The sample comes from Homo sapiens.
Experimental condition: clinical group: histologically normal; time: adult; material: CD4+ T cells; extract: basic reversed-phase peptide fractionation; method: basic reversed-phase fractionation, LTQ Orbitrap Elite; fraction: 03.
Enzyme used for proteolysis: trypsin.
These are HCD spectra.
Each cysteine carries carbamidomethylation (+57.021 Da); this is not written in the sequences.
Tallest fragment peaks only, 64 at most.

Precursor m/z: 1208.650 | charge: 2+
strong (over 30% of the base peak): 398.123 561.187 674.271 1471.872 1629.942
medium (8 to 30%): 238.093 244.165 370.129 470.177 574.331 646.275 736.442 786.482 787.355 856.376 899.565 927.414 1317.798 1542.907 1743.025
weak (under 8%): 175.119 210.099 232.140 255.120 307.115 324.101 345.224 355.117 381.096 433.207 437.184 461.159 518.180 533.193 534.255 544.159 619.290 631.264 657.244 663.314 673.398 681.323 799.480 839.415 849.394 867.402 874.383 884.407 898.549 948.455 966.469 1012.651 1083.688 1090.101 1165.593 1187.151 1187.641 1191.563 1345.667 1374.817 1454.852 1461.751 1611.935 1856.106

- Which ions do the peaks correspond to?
  y1 = 175.119; y2 = 232.140; y3 = 345.224; y5 = 574.331; y6 = 673.398; y7 = 786.482; y8 = 899.565; y9 = 1012.651; y10 = 1083.688; y12 = 1317.798; y13 = 1374.817; y14 = 1471.872; y14^2 = 736.442; y15 = 1542.907; y16 = 1629.942; y17 = 1743.025; y18 = 1856.106; y20^2 = 1090.101; b2 = 238.093; b3 = 398.123; b4 = 561.187; b5 = 674.271; b6 = 787.355; b7 = 874.383; y14-NH3 = 1454.852; y16-H2O = 1611.935; b7-H2O = 856.376; b8-H2O = 927.414; a2 = 210.099; a3 = 370.129; a4 = 533.193; a5 = 646.275; internal-CY = 324.101; internal-CYL = 437.184; internal-HCY = 461.159

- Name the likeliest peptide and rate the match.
  #1 (carb)-GHCYLLSAPGPHALLLVTQLGR: near certain, 99%